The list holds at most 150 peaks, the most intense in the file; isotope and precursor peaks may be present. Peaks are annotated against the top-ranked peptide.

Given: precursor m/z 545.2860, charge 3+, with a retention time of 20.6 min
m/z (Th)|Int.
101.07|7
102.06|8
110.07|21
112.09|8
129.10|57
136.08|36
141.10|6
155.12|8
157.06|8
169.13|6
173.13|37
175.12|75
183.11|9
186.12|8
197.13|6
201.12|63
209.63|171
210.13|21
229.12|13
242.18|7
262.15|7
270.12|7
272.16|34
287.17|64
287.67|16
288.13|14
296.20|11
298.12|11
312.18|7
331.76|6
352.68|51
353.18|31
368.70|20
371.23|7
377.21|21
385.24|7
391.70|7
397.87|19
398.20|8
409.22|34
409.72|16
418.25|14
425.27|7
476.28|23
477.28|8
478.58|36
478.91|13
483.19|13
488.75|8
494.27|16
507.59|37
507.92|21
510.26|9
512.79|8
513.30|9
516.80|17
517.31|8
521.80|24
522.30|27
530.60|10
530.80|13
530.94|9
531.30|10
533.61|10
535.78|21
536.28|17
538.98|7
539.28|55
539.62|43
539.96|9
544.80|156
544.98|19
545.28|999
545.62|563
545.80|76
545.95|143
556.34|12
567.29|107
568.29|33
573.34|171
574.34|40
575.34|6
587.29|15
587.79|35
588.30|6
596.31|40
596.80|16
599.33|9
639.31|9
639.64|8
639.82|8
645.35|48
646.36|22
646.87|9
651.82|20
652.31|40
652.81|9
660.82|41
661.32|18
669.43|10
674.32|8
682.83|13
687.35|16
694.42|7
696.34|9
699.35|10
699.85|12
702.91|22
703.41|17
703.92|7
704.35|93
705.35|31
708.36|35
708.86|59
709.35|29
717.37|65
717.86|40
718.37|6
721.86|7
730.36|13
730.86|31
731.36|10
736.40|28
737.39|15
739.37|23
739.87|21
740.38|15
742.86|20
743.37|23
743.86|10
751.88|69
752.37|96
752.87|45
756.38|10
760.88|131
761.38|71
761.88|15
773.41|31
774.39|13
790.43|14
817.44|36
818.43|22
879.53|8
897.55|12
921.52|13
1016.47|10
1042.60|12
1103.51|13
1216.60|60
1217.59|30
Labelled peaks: 102.06 imm. E | 112.09 imm. R-NH3 | 173.13 a2 | 175.12 y1 | 183.11 b2-H2O | 201.12 b2 | 209.63 y3++ | 210.13 y3++ iso1 | 296.20 b3-H2O | 418.25 y3 | 478.58 y12+++ | 478.91 y12+++ iso1 | 507.59 y13+++ | 507.92 y13+++ iso1 | 539.28 prec-H2O+++ | 539.62 prec-H2O+++ iso1 | 545.28 prec+++ | 545.62 prec+++ iso1 | 545.95 prec+++ iso2 | 587.29 y10-H2O++ | 587.79 y10-NH3++ | 588.30 y10-NH3++ iso1 | 596.31 y10++ | 651.82 y11-H2O++ | 652.31 b12++ | 652.81 b12++ iso1 | 660.82 y11++ | 661.32 y11++ iso1 | 674.32 y6-NH3 | 708.36 y12-H2O++ | 708.86 y12-NH3++ | 709.35 y12-NH3++ iso1 | 717.37 y12++ | 717.86 y12++ iso1 | 718.37 y12++ iso2 | 721.86 b13-NH3++ | 730.36 b13++ | 751.88 y13-H2O++ | 752.37 y13-NH3++ | 752.87 y13-NH3++ iso1 | 760.88 y13++ | 761.38 y13++ iso1 | 761.88 y13++ iso2 | 774.39 y7-H2O | 1216.60 b11 | 1217.59 b11 iso1
Ranked matches:
#1 LSLEWRGTTGDSRR | secure, 99%
Modified residues: none
Molecular formula: C68H112N24O23
Precursor error: +1.8 ppm
Protein: Glycosyl hydrolase (Amuc_1120, B2UR61)
Protein's organism: Akkermansia muciniphila
Probable second peptide in the scan: TGILHGFTSR/2 at m/z 544.80, with 262.15 y2 | 272.16 b3 | 510.26 y4 | 522.30 b5 | 567.29 y5 | 704.35 y6 | 817.44 y7

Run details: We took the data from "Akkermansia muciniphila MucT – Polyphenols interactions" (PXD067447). Derived from Akkermansia muciniphila ATCC BAA-835. Experimental condition: strain: MucT (ATCC BAA-835); material: cells; medium: basal medium; treatment: vehicle control; time: 12 h. Digest: trypsin. Instrument used: Orbitrap Exploris 480. Fragmentation used: HCD.